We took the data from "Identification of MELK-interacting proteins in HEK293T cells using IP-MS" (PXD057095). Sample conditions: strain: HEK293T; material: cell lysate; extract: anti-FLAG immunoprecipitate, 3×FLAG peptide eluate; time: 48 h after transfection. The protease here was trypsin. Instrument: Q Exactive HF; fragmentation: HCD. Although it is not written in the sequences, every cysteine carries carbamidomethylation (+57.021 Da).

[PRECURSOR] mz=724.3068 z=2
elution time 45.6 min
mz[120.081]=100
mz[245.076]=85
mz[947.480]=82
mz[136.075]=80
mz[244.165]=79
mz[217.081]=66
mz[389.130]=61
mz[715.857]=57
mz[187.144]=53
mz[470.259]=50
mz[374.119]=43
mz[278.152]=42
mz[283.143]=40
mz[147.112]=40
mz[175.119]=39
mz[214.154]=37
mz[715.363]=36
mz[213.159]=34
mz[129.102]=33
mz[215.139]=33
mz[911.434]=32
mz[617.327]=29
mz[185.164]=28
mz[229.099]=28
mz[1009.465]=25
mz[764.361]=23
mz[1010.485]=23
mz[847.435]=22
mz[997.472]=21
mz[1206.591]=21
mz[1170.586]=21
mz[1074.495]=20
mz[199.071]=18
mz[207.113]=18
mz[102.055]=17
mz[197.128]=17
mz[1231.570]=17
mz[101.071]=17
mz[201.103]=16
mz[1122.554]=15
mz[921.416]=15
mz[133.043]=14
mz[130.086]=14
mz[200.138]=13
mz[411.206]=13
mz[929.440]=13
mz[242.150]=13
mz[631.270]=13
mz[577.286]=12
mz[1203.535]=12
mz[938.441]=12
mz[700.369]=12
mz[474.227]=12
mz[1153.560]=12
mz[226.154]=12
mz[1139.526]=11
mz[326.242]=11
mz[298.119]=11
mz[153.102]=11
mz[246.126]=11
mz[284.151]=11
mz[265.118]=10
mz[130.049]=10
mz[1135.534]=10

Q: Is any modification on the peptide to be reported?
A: Yes. Present: deamidation on N1 and oxidation on M6.

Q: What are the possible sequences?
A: N(+0.98)EEYFM(+15.99)FPEPK (confidence 0.98)

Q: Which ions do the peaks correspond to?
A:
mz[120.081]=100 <imm. F>
mz[245.076]=85 <b2>
mz[947.480]=82 <unassigned>
mz[136.075]=80 <imm. Y>
mz[244.165]=79 <y2>
mz[217.081]=66 <a2>
mz[389.130]=61 <unassigned>
mz[715.857]=57 <unassigned>
mz[187.144]=53 <unassigned>
mz[470.259]=50 <y4>
mz[374.119]=43 <b3>
mz[278.152]=42 <unassigned>
mz[283.143]=40 <unassigned>
mz[147.112]=40 <y1>
mz[175.119]=39 <unassigned>
mz[214.154]=37 <unassigned>
mz[715.363]=36 <unassigned>
mz[213.159]=34 <unassigned>
mz[129.102]=33 <y1-H2O>
mz[215.139]=33 <unassigned>
mz[911.434]=32 <y7>
mz[617.327]=29 <y5>
mz[185.164]=28 <unassigned>
mz[229.099]=28 <unassigned>
mz[1009.465]=25 <unassigned>
mz[764.361]=23 <y6>
mz[1010.485]=23 <unassigned>
mz[847.435]=22 <y7-CH4SO>
mz[997.472]=21 <unassigned>
mz[1206.591]=21 <unassigned>
mz[1170.586]=21 <unassigned>
mz[1074.495]=20 <y8>
mz[199.071]=18 <unassigned>
mz[207.113]=18 <unassigned>
mz[102.055]=17 <imm. E>
mz[197.128]=17 <unassigned>
mz[1231.570]=17 <unassigned>
mz[101.071]=17 <unassigned>
mz[201.103]=16 <unassigned>
mz[1122.554]=15 <unassigned>
mz[921.416]=15 <unassigned>
mz[133.043]=14 <unassigned>
mz[130.086]=14 <y1-NH3>
mz[200.138]=13 <unassigned>
mz[411.206]=13 <unassigned>
mz[929.440]=13 <unassigned>
mz[242.150]=13 <unassigned>
mz[631.270]=13 <unassigned>
mz[577.286]=12 <unassigned>
mz[1203.535]=12 <y9>
mz[938.441]=12 <unassigned>
mz[700.369]=12 <y6-CH4SO>
mz[474.227]=12 <unassigned>
mz[1153.560]=12 <unassigned>
mz[226.154]=12 <y2-H2O>
mz[1139.526]=11 <unassigned>
mz[326.242]=11 <unassigned>
mz[298.119]=11 <unassigned>
mz[153.102]=11 <unassigned>
mz[246.126]=11 <unassigned>
mz[284.151]=11 <unassigned>
mz[265.118]=10 <unassigned>
mz[130.049]=10 <unassigned>
mz[1135.534]=10 <unassigned>

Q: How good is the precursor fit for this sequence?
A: Theoretical m/z 724.3079; mass error -1.6 ppm.

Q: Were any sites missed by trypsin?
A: No missed cleavages.